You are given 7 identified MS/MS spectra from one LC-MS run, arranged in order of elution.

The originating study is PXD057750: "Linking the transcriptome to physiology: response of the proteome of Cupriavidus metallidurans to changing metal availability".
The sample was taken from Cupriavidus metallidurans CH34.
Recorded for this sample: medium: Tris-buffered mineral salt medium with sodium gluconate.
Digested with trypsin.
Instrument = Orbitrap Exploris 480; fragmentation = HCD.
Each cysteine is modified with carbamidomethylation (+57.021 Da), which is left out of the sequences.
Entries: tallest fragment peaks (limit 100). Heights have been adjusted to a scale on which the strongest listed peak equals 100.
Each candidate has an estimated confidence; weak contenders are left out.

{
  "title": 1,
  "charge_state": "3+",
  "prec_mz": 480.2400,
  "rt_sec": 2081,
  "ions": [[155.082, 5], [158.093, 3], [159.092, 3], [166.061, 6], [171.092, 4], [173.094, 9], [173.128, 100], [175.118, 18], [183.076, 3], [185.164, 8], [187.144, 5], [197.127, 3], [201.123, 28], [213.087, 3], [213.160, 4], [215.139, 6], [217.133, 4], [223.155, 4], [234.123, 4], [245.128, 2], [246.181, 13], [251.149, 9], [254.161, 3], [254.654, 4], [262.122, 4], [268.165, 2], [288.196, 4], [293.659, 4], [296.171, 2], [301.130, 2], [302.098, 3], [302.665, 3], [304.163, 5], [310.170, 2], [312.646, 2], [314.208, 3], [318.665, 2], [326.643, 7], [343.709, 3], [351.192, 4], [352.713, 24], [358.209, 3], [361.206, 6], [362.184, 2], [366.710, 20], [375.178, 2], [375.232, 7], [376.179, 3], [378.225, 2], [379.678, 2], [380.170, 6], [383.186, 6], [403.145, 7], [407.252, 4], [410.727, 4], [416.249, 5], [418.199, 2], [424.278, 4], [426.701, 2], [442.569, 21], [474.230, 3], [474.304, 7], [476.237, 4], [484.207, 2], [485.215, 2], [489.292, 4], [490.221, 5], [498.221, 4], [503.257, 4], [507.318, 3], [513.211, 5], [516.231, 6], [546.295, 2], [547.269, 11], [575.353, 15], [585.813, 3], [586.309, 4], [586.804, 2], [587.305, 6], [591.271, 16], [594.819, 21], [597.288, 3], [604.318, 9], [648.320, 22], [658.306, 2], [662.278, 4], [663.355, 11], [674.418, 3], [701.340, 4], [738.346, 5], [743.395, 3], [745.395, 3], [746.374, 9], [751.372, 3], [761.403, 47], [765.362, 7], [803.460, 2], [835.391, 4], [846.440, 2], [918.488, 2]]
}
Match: RFGKDPFTGEER
Posterior probability: 90%
Peaks accounted for: 158.093 y1-NH3, 175.118 y1, 293.659 b5-H2O^2, 302.665 b5^2, 304.163 y2, 351.192 b6^2, 418.199 y7^2, 474.230 p-H2O^3, 489.292 b4, 490.221 y4, 586.309 b5-H2O, 591.271 y5, 604.318 b5, 738.346 y6, 835.391 y7
Likely also present: LHNRDEVTVSLR [z=3] - 251.149 b2, 375.232 y3, 474.304 y4, 575.353 y5, 674.418 y6, 765.362 b6, 803.460 y7, 918.488 y8

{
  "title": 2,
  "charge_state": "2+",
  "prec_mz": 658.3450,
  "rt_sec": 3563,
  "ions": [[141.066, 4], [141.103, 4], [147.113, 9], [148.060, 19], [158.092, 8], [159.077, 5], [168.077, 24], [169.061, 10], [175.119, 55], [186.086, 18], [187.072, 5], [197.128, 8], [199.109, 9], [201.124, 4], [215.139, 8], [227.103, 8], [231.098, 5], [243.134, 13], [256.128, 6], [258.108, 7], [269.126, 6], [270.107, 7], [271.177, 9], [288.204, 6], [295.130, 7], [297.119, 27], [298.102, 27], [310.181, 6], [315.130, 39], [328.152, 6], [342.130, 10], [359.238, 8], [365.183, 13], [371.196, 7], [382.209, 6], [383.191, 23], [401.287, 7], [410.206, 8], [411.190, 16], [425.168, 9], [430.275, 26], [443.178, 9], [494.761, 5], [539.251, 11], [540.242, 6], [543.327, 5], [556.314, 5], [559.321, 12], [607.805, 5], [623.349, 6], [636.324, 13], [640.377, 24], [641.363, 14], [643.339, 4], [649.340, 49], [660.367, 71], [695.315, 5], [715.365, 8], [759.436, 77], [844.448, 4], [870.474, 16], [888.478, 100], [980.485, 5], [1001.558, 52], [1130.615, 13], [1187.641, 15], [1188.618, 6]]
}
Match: QGEIEVTEAAIR
Posterior probability: 99%
Peaks accounted for: 158.092 a2, 159.077 internal GE-CO, 168.077 b2-H2O, 169.061 b2-NH3, 175.119 y1, 186.086 b2, 187.072 internal GE, 201.124 internal VT, 215.139 internal EI-CO, 231.098 internal TE, 243.134 internal EI, 271.177 y2-NH3, 288.204 y2, 297.119 b3-H2O, 298.102 b3-NH3, 315.130 b3, 359.238 y3, 410.206 b4-H2O, 411.190 b4-NH3, 430.275 y4, 539.251 b5-H2O, 559.321 y5, 643.339 y6-NH3, 649.340 p-H2O^2, 660.367 y6, 759.436 y7, 870.474 y8-H2O, 888.478 y8, 1001.558 y9, 1130.615 y10, 1187.641 y11

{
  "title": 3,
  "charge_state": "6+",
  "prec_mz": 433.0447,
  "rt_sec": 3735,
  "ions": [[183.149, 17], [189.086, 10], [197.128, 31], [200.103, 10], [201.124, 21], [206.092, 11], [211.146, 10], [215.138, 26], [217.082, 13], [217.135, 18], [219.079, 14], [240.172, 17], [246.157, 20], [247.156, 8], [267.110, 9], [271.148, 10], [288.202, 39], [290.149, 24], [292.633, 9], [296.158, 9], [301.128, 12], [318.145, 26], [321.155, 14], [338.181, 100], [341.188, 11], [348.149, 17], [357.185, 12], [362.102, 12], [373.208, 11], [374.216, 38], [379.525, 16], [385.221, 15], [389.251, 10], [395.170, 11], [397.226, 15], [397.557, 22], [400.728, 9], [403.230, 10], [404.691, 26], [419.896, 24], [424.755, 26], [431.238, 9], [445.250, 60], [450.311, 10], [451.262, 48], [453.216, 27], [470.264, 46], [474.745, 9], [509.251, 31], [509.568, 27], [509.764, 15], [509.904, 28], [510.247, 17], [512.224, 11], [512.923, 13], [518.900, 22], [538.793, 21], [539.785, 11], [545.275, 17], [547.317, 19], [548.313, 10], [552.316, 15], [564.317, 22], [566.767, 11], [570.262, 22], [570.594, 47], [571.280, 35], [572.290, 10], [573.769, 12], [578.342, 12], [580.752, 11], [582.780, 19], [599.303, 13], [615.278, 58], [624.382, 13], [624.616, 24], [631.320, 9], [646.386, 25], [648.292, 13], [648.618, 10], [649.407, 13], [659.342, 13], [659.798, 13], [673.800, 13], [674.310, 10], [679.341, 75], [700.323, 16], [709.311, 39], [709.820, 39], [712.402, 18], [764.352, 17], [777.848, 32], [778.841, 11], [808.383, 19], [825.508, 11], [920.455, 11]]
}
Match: RLDADEHGEHWAHPGYAVTLYR
Posterior probability: 99%
Peaks accounted for: 318.145 internal PGY, 321.155 y2-NH3, 338.181 y2, 385.221 b3, 451.262 y3, 512.224 b9^2, 518.900 b13^3, 552.316 y4, 570.262 b15^3, 571.280 b5, 580.752 b10^2, 624.616 b16^3, 648.292 b17^3, 673.800 b11^2, 700.323 b6, 709.311 b12^2, 777.848 b13^2

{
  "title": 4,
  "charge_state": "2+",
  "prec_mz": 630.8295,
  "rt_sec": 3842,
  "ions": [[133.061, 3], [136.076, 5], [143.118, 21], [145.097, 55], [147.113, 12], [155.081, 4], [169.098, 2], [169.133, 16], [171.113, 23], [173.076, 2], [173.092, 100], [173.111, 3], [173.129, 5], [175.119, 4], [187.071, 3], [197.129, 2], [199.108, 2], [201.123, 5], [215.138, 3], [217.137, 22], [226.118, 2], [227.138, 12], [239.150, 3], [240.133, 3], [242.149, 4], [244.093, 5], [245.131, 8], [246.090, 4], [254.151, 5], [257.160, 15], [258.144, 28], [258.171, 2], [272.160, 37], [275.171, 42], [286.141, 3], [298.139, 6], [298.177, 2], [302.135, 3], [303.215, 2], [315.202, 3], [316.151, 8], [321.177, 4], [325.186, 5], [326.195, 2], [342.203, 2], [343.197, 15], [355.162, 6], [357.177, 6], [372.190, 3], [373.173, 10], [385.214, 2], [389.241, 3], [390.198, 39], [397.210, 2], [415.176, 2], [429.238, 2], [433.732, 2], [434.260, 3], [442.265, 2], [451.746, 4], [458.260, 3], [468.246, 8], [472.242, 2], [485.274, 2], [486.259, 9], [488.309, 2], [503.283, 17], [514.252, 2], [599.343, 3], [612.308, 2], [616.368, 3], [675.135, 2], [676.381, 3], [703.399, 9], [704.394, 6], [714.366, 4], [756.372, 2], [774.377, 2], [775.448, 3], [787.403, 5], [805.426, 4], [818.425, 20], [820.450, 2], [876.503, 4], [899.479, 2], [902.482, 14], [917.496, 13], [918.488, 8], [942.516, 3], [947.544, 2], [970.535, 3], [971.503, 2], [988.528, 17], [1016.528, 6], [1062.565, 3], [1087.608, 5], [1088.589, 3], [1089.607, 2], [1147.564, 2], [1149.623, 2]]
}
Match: IMNPTTDVLEK
Posterior probability: 90%
Peaks accounted for: 147.113 y1, 217.137 a2, 245.131 b2, 258.144 y2-H2O, 389.241 y3, 451.746 y8^2, 488.309 y4, 704.394 y6, 805.426 y7, 902.482 y8, 1016.528 y9, 1147.564 y10

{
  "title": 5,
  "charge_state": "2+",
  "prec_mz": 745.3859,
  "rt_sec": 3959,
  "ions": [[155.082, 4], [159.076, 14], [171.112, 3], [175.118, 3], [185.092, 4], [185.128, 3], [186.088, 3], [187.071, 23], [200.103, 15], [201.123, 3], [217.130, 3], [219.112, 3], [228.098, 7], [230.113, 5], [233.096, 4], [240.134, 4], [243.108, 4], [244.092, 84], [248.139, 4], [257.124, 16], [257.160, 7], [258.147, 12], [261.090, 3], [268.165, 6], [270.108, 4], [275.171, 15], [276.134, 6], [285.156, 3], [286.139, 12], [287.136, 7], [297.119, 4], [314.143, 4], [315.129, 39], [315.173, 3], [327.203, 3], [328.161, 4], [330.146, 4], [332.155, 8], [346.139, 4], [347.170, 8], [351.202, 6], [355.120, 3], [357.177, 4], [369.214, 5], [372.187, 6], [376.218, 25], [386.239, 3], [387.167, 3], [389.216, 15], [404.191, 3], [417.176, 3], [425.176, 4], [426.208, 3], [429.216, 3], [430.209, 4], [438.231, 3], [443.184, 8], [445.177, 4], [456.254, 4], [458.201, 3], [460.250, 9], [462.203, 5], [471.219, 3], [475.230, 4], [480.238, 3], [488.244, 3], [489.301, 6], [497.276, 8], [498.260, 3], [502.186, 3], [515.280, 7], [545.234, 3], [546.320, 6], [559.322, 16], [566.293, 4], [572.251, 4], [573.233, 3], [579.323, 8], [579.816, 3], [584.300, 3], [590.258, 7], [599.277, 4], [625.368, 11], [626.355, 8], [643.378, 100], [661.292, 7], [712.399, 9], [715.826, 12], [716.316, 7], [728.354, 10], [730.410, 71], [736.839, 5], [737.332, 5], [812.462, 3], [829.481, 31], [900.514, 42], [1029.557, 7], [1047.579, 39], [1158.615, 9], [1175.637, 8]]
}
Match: DAGAQFAVSPGLTQK
Posterior probability: 99%
Peaks accounted for: 155.082 internal PG, 159.076 a2, 171.112 internal AV, 185.092 internal SP, 187.071 b2, 200.103 internal AQ, 219.112 internal FA, 230.113 internal TQ, 244.092 b3, 248.139 internal QF-CO, 257.124 internal GAQ, 257.160 y2-H2O, 258.147 y2-NH3, 268.165 internal PGL, 275.171 y2, 276.134 internal QF, 287.136 a4, 297.119 b4-H2O, 315.129 b4, 328.161 internal AGAQ, 347.170 internal AQF, 369.214 internal PGLT, 376.218 y3, 404.191 internal GAQF, 425.176 b5-H2O, 443.184 b5, 489.301 y4, 546.320 y5, 572.251 b6-H2O, 573.233 b6-NH3, 579.323 y11-H2O^2, 579.816 y11-NH3^2, 590.258 b6, 625.368 y6-H2O, 626.355 y6-NH3, 643.378 y6, 661.292 b7, 712.399 y7-H2O, 730.410 y7, 829.481 y8, 900.514 y9, 1047.579 y10, 1158.615 y11-NH3, 1175.637 y11

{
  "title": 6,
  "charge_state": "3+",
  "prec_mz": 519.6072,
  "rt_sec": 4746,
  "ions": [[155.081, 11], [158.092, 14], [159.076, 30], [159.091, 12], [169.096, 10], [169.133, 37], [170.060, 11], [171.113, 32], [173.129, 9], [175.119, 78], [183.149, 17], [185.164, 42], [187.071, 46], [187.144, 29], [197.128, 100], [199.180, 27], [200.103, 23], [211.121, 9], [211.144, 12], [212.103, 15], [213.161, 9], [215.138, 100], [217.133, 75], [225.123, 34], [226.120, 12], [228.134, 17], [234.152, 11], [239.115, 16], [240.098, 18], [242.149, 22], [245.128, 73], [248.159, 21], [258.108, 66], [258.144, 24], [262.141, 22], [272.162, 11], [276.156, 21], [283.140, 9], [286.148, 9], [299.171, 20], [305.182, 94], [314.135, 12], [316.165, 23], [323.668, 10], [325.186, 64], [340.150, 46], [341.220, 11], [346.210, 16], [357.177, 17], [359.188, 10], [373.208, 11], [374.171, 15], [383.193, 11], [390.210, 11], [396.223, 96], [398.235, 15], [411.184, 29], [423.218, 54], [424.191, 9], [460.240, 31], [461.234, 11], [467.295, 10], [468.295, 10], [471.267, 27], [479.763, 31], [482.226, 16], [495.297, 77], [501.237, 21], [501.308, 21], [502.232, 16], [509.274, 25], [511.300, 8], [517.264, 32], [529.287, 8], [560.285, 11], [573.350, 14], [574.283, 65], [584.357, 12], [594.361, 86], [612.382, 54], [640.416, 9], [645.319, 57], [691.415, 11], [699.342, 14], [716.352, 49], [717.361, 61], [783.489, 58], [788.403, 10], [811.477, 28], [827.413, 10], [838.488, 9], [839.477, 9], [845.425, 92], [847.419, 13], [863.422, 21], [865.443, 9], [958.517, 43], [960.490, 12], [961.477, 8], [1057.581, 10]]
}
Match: ELDAAVIGAAHSAGFK
Posterior probability: 90%
Peaks accounted for: 200.103 internal GAA, 215.138 a2, 225.123 b2-H2O, 242.149 internal AAV, 258.108 internal DAA, 323.668 y6^2, 340.150 b3-H2O, 341.220 internal AVIG, 357.177 internal DAAV, 359.188 y7^2, 411.184 b4-H2O, 423.218 y9^2, 479.763 y10^2, 482.226 b5-H2O, 509.274 y5, 529.287 y11^2, 717.361 y7, 788.403 y8, 827.413 y9-H2O, 845.425 y9, 958.517 y10, 1057.581 y11

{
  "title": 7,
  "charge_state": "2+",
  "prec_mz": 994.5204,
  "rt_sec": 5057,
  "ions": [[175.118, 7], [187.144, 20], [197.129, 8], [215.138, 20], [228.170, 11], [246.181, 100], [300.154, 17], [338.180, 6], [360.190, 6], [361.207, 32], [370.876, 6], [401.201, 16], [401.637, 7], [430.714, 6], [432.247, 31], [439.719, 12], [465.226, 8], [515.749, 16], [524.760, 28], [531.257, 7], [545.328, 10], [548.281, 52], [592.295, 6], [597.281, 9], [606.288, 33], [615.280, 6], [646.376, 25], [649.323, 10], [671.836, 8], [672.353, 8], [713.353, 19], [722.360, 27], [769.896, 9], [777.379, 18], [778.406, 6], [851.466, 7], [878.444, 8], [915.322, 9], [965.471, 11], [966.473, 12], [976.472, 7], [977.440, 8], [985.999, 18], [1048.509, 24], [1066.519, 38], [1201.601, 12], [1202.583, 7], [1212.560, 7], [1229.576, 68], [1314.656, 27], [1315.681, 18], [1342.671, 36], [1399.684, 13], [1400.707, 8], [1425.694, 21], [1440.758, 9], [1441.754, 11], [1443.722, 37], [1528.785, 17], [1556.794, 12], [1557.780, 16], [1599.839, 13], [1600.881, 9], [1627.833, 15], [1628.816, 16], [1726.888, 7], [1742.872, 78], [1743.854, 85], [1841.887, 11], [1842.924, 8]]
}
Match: RLYDTQTSTYITLADVK
Posterior probability: 99%
Peaks accounted for: 187.144 internal IT-CO, 197.129 internal IT-H2O, 215.138 internal IT, 228.170 y2-H2O, 246.181 y2, 300.154 internal LAD, 361.207 y3, 401.201 internal TLAD, 432.247 y4, 524.760 b9-H2O^2, 531.257 b4-NH3, 545.328 y5, 548.281 b4, 606.288 b10-H2O^2, 646.376 y6, 649.323 b5, 671.836 b11^2, 713.353 b12-H2O^2, 722.360 b12^2, 769.896 b13-H2O^2, 777.379 b6, 778.406 y14^2, 878.444 b7, 965.471 b8, 966.473 b8+i, 985.999 p-NH3^2, 1048.509 b9-H2O, 1066.519 b9, 1212.560 b10-NH3, 1229.576 b10, 1342.671 b11, 1425.694 b12-H2O, 1440.758 y13, 1441.754 y13+i, 1443.722 b12, 1556.794 b13, 1599.839 a14, 1627.833 b14, 1742.872 b15